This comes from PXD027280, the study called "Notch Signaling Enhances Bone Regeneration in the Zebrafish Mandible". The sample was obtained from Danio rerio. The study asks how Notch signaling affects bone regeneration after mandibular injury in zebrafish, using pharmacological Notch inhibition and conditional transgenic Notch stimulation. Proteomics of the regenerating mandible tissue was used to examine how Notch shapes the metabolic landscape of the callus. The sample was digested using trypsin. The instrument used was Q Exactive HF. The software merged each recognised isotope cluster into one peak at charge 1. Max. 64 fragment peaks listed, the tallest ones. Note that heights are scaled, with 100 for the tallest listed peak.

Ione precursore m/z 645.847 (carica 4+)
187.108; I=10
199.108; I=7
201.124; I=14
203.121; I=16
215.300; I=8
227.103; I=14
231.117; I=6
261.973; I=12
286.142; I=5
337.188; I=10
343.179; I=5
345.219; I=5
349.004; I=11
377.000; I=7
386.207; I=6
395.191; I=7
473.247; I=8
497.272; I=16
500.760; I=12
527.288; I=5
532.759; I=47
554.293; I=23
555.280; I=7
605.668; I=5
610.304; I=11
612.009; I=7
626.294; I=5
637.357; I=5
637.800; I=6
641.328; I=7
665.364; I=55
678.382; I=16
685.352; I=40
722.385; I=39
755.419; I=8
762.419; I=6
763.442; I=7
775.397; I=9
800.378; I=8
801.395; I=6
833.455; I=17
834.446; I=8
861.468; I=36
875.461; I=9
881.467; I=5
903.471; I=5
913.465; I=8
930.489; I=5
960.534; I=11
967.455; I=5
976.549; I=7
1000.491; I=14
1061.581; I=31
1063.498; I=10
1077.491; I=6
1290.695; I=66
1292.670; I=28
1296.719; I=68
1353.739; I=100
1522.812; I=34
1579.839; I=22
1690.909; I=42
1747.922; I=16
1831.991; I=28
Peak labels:
903.471	y9
1353.739	y13
1579.839	y15
527.288	y15^3
1747.922	y17
497.272	b5
665.364	b7
762.419	b8
833.455	b9
187.108	y4-NH3^2
1290.695	prec^2
286.142	int(DAV)
337.188	int(PAPA)
395.191	int(EPAP)
Leading candidate: KAEPAPAPAPAPEPPK[Carbamidomethyl]ADAVDLSGVK
Probability: 0.30